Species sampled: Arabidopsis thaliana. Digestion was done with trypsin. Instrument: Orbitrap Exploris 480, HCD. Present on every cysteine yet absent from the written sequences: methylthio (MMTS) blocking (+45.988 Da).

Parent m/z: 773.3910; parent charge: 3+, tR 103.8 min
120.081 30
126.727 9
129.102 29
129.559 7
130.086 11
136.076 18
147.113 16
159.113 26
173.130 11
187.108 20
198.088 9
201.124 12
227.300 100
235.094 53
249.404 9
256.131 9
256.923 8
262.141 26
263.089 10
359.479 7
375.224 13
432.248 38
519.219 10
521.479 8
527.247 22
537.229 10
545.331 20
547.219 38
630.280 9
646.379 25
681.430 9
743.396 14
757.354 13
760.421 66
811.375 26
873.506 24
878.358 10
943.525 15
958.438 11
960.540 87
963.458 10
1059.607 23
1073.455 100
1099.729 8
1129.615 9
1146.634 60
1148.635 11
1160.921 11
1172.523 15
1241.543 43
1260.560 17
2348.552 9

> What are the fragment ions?
* 147.113 = y1
* 262.141 = y2
* 375.224 = y3
* 432.248 = y4
* 545.331 = y5
* 646.379 = y6
* 760.421 = y7
* 873.506 = y8
* 960.540 = y9
* 1059.607 = y10
* 1146.634 = y11
* 263.089 = b2
* 547.219 = b4
* 757.354 = b6
* 958.438 = b8
* 1073.455 = b9
* 537.229 = b9 2+
* 1172.523 = b10
* 630.280 = b11 2+
* 129.102 = y1-H2O
* 130.086 = y1-NH3
* 743.396 = y7-NH3
* 1129.615 = y11-NH3
* 1241.543 = b11-H2O
* 963.458 = b18-H2O 2+
* 235.094 = a2
* 519.219 = a4
* 159.113 = int VS-CO
* 173.130 = int LS-CO
* 187.108 = int VS
* 201.124 = int LS
* 527.247 = int PLSND
* 120.081 = F immonium

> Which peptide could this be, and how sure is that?
CIFHPLSNDVSVSLNTLGLDK
Confidence: almost certain, 99%

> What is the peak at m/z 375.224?
m/z 375.224 represents y3, namely the last 3 residues (LDK), charge 1+.

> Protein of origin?
(thale cress) hypothetical protein (AT9943_LOCUS3190, A0A7G2DVQ6), residues 143 to 163; the same sequence is also encoded elsewhere (other genes: 3).

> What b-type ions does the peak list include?
b2, b4, b6, b8, b9, b10 and b11.

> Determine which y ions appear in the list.
y1, y2, y3, y4, y5, y6, y7, y8, y9, y10 and y11.